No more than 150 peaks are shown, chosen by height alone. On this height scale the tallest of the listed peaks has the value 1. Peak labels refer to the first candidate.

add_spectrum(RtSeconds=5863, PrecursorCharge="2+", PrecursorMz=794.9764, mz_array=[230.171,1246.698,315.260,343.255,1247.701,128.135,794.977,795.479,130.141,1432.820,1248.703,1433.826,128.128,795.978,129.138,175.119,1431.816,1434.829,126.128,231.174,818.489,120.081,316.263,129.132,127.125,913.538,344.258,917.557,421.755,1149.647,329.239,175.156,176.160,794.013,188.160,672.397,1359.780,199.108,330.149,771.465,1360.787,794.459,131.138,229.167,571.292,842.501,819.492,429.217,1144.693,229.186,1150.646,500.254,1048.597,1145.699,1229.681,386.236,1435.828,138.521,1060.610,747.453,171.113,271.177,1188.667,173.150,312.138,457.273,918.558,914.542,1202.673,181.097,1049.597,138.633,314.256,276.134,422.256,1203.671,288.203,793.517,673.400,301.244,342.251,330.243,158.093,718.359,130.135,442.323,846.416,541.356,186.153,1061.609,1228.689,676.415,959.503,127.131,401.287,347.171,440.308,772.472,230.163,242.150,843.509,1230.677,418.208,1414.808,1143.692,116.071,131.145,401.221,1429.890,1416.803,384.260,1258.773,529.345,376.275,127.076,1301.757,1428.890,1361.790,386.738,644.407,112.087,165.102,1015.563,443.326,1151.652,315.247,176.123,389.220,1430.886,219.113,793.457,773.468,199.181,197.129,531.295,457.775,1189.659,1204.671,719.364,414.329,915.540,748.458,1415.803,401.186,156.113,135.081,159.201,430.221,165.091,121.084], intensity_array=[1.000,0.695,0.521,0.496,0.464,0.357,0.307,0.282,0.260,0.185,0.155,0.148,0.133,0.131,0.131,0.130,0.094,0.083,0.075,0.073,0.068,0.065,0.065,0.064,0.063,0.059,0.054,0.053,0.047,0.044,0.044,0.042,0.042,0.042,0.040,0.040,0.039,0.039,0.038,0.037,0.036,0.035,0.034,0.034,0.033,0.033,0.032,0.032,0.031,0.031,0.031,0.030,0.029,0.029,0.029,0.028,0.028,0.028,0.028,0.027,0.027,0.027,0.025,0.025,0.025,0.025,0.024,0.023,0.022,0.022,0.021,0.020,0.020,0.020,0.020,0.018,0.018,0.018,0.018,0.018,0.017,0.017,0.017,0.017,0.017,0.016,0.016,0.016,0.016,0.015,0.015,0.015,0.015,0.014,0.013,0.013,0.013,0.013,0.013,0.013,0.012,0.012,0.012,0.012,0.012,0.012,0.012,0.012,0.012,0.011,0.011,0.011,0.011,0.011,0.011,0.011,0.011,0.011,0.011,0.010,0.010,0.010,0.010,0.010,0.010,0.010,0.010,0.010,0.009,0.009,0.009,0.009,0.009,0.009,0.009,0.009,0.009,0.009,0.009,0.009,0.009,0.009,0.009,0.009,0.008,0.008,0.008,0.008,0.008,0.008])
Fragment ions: y1 +R (175.119), y2 +I (288.203), y3 +L (401.287), y4 +Q (529.345), y5 +F (676.415), y6 +A (747.453), y7 +A (818.489), y8 +V (917.557), y9 +M (1048.597), y10 +T (1149.647), y11 +P (1246.698), b1 +(+229.16)-I (343.255), b2 +P (440.308), b3 +T (541.356), b4 +M (672.397), b5 +V (771.465), b6 +A (842.501), b7 +A (913.538), b8 +F (1060.610), b9 +Q (1188.667), b10 +L (1301.757), y1-NH3 (158.093), y2-NH3 (271.177), y3-NH3 (384.260), y11-H2O (1228.689), y11-NH3 (1229.681), a1 (315.260), a4 (644.407), precursor++ (794.977), int(VA) (171.113), int(PT-H2O) (181.097), int(PT) (199.108), int(AF) (219.113), int(QL) (242.150), int(FQ) (276.134), int(PTM-H2O) (312.138), int(PTM) (330.149), int(AFQ) (347.171), int(FQL) (389.220), int(AAFQ) (418.208), int(PTMV) (429.217), int(PTMVA) (500.254), int(PTMVAA) (571.292), imm R-NH3 (112.087), imm F (120.081), cleaved tag (230.171), reporter ion (126.128), reporter ion (127.125), reporter ion (127.131), reporter ion (128.128), reporter ion (128.135), reporter ion (129.132), reporter ion (129.138), reporter ion (130.135), reporter ion (130.141), reporter ion (131.138), reporter ion (131.145), imm F isotope (121.084), y1 isotope (176.123), cleaved tag isotope (231.174), a1 isotope (316.263), b1 isotope (344.258), int(PTMV) isotope (430.221), b4 isotope (673.400), y6 isotope (748.458), b5 isotope (772.472), b5 2nd isotope (773.468), precursor++ isotope (795.479), precursor++ 2nd isotope (795.978), y7 isotope (819.492), b6 isotope (843.509), b7 isotope (914.542), b7 2nd isotope (915.540), y8 isotope (918.558), y9 isotope (1049.597), b8 isotope (1061.609), y10 isotope (1150.646), y10 2nd isotope (1151.652), b9 isotope (1189.659), y11-NH3 isotope (1230.677), y11 isotope (1247.701), y11 2nd isotope (1248.703)
Candidate: (+229.16)-IPTMVAAFQLIR
P(correct): 99%
Elemental formula: C71[13C]4H126N17[15N]O17S
Monoisotopic mass: 1587.9374 Da
Precursor mass error: +0.6 ppm
Cleavages seen: 11 of 11
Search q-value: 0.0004
Neutral mass: 1587.938 Da

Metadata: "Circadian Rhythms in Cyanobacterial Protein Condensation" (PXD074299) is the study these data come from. Sample: Synechococcus elongatus PCC 7942 = FACHB-805. Experimental condition: strain: PCC 7942; time: dusk; extract: soluble supernatant fraction. Protein digestion was performed with trypsin. Instrument = Orbitrap Fusion Lumos; fragmentation = HCD.